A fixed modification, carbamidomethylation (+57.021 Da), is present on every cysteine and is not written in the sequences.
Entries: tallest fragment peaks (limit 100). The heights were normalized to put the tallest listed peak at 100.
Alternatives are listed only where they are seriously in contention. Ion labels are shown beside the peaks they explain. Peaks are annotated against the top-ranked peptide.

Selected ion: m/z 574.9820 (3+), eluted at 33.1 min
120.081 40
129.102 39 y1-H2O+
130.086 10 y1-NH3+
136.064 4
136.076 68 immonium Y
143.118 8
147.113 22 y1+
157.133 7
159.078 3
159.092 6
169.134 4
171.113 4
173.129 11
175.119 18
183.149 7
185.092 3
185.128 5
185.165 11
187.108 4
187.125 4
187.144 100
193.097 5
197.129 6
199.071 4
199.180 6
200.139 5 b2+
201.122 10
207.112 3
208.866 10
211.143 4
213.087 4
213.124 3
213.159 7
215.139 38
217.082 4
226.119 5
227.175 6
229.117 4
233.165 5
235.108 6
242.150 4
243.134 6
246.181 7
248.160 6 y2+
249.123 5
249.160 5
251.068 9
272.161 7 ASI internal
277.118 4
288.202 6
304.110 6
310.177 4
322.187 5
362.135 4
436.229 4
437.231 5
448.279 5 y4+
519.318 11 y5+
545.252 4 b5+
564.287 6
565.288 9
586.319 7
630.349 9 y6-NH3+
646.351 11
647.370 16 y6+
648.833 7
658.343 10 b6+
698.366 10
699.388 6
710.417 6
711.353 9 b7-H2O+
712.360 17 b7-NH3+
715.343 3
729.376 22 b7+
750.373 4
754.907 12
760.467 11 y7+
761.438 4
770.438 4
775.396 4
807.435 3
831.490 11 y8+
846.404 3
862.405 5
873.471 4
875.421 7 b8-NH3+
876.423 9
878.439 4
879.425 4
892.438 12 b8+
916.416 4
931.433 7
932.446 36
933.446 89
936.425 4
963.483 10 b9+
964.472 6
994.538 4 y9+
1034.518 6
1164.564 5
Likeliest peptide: KAESELAYALQASITK 99%
Molecular formula: C76H127N19O26
Error: +2.4 ppm
Explained intensity: 30%
Backbone bonds with an ion: 11 of 15
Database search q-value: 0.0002
Neutral mass: 1721.924 Da

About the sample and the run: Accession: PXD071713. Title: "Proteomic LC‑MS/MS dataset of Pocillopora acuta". The sample originates from Pocillopora acuta. Sample details: material: whole larvae (pool of 10); time: planula larva. The digest was prepared with trypsin. Acquired on Q Exactive HF with HCD.